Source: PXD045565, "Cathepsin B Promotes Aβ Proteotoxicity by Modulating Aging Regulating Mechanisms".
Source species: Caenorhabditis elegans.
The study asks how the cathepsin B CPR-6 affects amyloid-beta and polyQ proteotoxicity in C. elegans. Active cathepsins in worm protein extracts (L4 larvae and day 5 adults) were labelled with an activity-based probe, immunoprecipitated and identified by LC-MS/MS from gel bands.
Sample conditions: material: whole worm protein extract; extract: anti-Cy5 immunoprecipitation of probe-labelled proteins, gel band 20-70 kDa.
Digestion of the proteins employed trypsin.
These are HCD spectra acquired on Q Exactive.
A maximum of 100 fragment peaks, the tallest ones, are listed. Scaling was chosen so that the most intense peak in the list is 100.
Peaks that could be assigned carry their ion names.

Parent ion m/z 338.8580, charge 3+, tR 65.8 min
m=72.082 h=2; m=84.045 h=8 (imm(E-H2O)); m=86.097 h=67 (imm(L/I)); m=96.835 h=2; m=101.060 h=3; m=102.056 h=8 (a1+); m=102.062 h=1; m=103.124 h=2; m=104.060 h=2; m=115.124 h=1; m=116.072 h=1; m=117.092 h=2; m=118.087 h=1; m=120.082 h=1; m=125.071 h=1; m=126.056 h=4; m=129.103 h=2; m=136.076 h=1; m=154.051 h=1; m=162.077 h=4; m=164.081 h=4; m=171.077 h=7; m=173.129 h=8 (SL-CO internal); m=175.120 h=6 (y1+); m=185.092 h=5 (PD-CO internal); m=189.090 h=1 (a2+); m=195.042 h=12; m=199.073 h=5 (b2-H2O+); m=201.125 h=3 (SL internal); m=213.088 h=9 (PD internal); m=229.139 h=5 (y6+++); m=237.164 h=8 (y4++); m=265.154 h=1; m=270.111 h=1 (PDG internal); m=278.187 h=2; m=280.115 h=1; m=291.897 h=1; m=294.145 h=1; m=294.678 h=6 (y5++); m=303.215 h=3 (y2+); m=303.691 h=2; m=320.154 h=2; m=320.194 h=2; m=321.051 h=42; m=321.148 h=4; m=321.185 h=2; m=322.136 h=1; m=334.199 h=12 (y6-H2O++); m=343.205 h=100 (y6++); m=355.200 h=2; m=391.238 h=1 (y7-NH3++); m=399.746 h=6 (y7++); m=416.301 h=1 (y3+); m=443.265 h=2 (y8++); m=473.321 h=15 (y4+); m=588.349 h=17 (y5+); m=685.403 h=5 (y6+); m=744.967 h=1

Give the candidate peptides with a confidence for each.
{"ESLPDGIKR": "highly likely, 90%"}